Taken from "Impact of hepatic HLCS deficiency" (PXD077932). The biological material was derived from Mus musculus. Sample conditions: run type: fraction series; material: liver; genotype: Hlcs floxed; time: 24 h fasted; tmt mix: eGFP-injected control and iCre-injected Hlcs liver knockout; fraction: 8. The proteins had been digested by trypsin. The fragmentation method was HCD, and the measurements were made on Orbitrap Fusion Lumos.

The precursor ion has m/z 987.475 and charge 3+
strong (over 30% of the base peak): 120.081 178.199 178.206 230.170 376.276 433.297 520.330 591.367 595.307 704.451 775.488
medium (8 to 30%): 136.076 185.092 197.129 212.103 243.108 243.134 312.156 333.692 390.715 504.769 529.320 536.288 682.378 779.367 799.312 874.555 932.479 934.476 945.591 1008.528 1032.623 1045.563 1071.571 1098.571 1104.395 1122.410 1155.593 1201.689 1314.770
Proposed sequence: NQGAC[+57.0215]GSC[+57.0215]WTFSTTGALESAVAIASGK[+229.1629]
Estimated probability: 0.90
Mods: carbamidomethylation on C5, carbamidomethylation on C8 and a TMT 6/10/11-plex tag on K27
Elemental formula: C122[13C]4H199N34[15N]O43S2
Calculated mass: 2959.4007 Da
Explained intensity: 58%
Cleavages seen: 11 of 26
Protein match: Pro-cathepsin H (Ctsh, P49935)
Location: 132-158
Taxon: Mus musculus
Measured neutral mass: 2959.403 Da
Order not shown by the fragments: N1-Q2, G3-T10, F11-E18
Peak identities: 376.28 -> y1, 433.30 -> y2, 520.33 -> y3, 591.37 -> y4, 704.45 -> y5, 775.49 -> y6, 874.56 -> y7, 945.59 -> y8, 1032.62 -> y9, 243.11 -> b2, 1122.41 -> b10, 1104.40 -> b10-H2O, 243.13 -> int LE, 120.08 -> imm. F, 230.17 -> cleaved tag